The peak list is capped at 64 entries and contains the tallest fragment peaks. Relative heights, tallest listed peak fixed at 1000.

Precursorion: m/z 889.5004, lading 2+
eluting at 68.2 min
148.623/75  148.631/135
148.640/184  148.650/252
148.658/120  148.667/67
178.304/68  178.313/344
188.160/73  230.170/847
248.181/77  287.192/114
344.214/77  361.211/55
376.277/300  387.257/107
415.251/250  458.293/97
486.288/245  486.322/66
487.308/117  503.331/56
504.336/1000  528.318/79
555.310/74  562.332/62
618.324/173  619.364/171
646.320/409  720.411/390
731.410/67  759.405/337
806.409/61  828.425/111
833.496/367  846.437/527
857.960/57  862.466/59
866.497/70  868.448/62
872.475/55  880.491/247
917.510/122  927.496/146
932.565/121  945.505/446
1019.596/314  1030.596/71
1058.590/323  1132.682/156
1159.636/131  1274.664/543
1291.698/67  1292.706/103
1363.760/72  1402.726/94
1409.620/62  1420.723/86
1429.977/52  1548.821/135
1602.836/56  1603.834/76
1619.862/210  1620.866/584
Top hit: [TMT6plex]-GGAAC[Carbamidomethyl]LSVLTDQK[TMT6plex] (99%)
Calculated monoisotopic mass: 1776.9810 Da
Matched intensity: 72%
Bond coverage: 12 of 12
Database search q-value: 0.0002
Neutral mass: 1776.986 Da
Order not fixed by the main ion series: none
Peak annotations: 230.170 [cleaved tag] | 287.192 [b1] | 344.214 [b2] | 376.277 [y1] | 387.257 [a3] | 415.251 [b3] | 458.293 [a4] | 486.288 [b4] | 486.322 [y2-18] | 487.308 [y2-17] | 504.336 [y2] | 618.324 [a5] | 619.364 [y3] | 646.320 [b5] | 720.411 [y4] | 731.410 [a6] | 759.405 [b6] | 828.425 [b7-18] | 833.496 [y5] | 846.437 [b7] | 880.491 [precursor-18(2+)] | 917.510 [a8] | 927.496 [b8-18] | 932.565 [y6] | 945.505 [b8] | 1019.596 [y7] | 1030.596 [a9] | 1058.590 [b9] | 1132.682 [y8] | 1159.636 [b10] | 1274.664 [b11] | 1292.706 [y9] | 1363.760 [y10] | 1402.726 [b12]

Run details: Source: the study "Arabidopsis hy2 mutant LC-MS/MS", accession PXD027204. The sample is from Arabidopsis thaliana. The study asks how the phytochromobilin synthase gene HY2 takes part in the salt stress response of Arabidopsis. Seedlings of wild type (Col-4) and the hy2 mutant were treated with 200 mM NaCl or water (mock) for 5 h. Proteins were compared by TMT6-labelled quantitative proteomics with peptide pre-fractionation. Seedlings lysed in urea/SDS buffer, FASP digestion, TMT6 labelling, offline pre-fractionation on Ultimate 3000, nano-LC-MS/MS on Orbitrap Fusion Lumos with EASY-nLC; Proteome Discoverer 2.1 and Scaffold Q+. Sample conditions: strain: Col-4; material: seedlings; genotype: wild type; medium: half-strength Murashige and Skoog, 1% sucrose, agar; fraction: 5. The proteins had been digested by trypsin. The peptide ions were fragmented by HCD; the mass spectrometer was Orbitrap Fusion Lumos.